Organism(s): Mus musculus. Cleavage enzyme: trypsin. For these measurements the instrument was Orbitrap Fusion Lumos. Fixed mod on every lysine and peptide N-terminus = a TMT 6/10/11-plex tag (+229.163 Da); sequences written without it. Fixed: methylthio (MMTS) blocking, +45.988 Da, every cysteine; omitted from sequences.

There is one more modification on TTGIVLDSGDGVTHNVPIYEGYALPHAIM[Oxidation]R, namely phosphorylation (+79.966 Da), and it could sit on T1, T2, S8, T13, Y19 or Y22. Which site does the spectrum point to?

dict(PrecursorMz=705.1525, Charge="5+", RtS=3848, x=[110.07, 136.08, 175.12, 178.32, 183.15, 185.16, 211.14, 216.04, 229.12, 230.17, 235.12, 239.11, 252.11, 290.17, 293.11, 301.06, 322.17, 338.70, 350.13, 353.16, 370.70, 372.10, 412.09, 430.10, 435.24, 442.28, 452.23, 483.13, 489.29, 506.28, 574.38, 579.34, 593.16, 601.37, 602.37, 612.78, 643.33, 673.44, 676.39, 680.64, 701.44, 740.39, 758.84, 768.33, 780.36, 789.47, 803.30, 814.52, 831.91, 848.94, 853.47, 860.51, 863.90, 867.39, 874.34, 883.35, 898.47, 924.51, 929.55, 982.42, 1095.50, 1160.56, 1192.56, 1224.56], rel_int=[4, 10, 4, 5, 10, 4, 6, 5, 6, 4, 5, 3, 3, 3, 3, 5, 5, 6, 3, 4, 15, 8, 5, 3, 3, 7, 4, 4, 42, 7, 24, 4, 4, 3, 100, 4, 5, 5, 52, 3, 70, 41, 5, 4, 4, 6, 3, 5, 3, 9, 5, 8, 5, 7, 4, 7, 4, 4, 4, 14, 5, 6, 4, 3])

Localization to Y22 is in line with y10^2 at 612.78 and y10 at 1224.56; localization to Y19 is not. The assignment to Y22 agrees with y12^2 at 758.84, b15^2 at 848.94 and y14^2 at 863.90, while the assignment to T13 does not. It is Y22, and not S8, that fits y12^2 at 758.84, b15^2 at 848.94 and y14^2 at 863.90. It is on Y22, making the peptide TTGIVLDSGDGVTHNVPIYEGY[Phospho]ALPHAIM[Oxidation]R.

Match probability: 0.95
Interpreted peaks: y1 (175.12), y3 (435.24), y4 (506.28), y5 (643.33), y5^2 (322.17), y6 (740.39), y6^2 (370.70), y7 (853.47), y8 (924.51), y10 (1224.56), y10^2 (612.78), y12^2 (758.84), y14^2 (863.90), b3 (489.29), b4 (602.37), b5 (701.44), b6 (814.52), b7 (929.55), b15^2 (848.94), b16^2 (898.47), y4-64 (442.28), y5-64 (579.34), y5-64^2 (290.17), y6-64 (676.39), y6-64^2 (338.70), y7-64 (789.47), y8-64 (860.51), y10-64 (1160.56), y14-64^2 (831.91), a4 (574.38), a5 (673.44), int PI-28 (183.15), int PI (211.14), int LD (229.12), int PH (235.12), int TH (239.11), int HN (252.11), int YE (293.11), int GY[Phospho] (301.06), int YEG (350.13), int THN (353.16), int GY[Phospho]A (372.10), int EGY[Phospho]-18 (412.09), int EGY[Phospho] (430.10), int VTHN (452.23), int YEGY[Phospho] (593.16), int PIYEGY[Phospho] (803.30), imm(H) (110.07), imm(Y) (136.08), imm(Y(ph)) (216.04), whole tag (230.17)